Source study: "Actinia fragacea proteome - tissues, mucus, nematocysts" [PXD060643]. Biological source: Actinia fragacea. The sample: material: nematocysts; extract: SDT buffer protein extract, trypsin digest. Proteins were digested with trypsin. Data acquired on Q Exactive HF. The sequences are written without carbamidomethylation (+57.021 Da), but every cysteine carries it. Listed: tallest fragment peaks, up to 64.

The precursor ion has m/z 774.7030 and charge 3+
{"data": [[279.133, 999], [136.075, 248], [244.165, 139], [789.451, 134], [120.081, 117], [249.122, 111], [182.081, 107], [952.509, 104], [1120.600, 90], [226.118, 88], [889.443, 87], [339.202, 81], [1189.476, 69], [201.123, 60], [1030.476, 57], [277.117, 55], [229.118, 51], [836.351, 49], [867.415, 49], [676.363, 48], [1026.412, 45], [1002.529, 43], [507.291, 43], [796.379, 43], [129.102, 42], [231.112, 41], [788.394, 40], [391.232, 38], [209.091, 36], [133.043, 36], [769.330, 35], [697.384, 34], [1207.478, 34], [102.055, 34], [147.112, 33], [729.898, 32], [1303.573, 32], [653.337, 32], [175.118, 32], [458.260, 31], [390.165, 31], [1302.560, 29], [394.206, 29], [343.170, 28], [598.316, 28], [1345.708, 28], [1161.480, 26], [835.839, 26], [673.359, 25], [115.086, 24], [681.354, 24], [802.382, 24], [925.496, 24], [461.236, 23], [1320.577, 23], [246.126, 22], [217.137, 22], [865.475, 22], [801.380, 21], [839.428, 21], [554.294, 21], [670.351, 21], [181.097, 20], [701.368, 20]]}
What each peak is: 102.055 = a1; 120.081 = immonium F; 129.102 = y1-H2O; 136.075 = immonium Y; 147.112 = y1; 244.165 = y2; 249.122 = a2; 277.117 = b2; 391.232 = y3; 554.294 = y4; 701.368 = y5; 788.394 = y6; 889.443 = y7; 1002.529 = y8; 1026.412 = b9-H2O; 1189.476 = b10-H2O; 1207.478 = b10; 1302.560 = b11-H2O; 1303.573 = b11-H2O isotope; 1320.577 = b11
First choice: EFLDDTHEGYIITSFYFPK (99%)
Calculated mass: 2321.0892 Da
Explained intensity: 31%
Bond coverage: 10 of 18
Source protein: Alanine--glyoxylate aminotransferase (LOC116301113, A0A6P8IH56)
Neutral mass: 2321.087 Da